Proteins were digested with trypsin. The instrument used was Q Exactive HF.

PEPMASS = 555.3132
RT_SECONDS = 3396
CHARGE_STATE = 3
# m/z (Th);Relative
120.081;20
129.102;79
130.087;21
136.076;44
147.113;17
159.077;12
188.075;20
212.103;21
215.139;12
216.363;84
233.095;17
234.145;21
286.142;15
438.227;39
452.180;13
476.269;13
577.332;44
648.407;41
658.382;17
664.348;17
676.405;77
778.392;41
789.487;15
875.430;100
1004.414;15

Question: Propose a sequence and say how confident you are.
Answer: KFTSIVLPNSTSIEK
Confidence in the match: 99%

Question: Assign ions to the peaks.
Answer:
875.430,y8
129.102,y1-H2O
676.405,b6
577.332,b5
648.407,a6
778.392,y7
438.227,y8^2
130.087,y1-NH3
212.103,int(PN)
120.081,F immonium
664.348,y6
147.113,y1
658.382,b6-H2O
789.487,b7
476.269,y4

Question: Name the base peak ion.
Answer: m/z 875.430, ion y8, the last 8 residues (PNSTSIEK), charge 1+.

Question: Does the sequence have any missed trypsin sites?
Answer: Missed after K1; count 1.

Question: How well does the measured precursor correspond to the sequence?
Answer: Since the calculated m/z is 555.3137, the error works out to -0.9 ppm.

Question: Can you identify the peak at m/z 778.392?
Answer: mz=778.392; ion=y7; description=the last 7 residues (NSTSIEK), charge 1+